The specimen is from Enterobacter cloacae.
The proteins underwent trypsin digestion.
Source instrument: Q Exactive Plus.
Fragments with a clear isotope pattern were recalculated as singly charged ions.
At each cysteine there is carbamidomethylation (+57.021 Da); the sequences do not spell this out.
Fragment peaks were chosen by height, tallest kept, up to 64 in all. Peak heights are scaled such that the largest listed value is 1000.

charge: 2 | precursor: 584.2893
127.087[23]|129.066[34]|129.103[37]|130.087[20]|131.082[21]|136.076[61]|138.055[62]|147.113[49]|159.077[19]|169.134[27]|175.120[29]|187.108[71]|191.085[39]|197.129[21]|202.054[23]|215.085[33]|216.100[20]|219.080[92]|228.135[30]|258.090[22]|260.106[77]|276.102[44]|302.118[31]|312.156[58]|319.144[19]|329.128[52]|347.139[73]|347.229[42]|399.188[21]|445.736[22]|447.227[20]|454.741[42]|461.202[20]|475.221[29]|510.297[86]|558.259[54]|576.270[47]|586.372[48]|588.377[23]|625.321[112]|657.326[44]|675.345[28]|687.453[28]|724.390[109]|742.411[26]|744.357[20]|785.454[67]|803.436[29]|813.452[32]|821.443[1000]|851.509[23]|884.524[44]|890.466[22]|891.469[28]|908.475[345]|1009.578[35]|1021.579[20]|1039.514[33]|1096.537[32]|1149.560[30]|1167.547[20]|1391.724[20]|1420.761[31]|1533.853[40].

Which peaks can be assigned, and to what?
147.11 [y1] | 347.23 [y3] | 510.30 [y4] | 625.32 [y5] | 724.39 [y6] | 821.44 [y7] | 908.48 [y8] | 454.74 [y8²⁺] | 1039.51 [y9] | 1096.54 [y10] | 129.07 [b2] | 260.11 [b3] | 347.14 [b4] | 129.10 [y1-H2O] | 130.09 [y1-NH3] | 803.44 [y7-H2O] | 890.47 [y8-H2O] | 445.74 [y8-H2O²⁺] | 329.13 [b4-H2O] | 319.14 [a4] | 169.13 [internal PV-CO] | 191.09 [internal MS-CO] | 197.13 [internal PV] | 219.08 [internal MS] | 258.09 [internal GMS-H2O] | 276.10 [internal GMS] | 312.16 [internal PVD] | 399.19 [internal SPVD] | 475.22 [internal PVDY] | 576.27 [internal PVDYT] | 136.08 [Imm-Y]

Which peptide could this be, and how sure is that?
1) AGMSPVDYTVK, probability 99%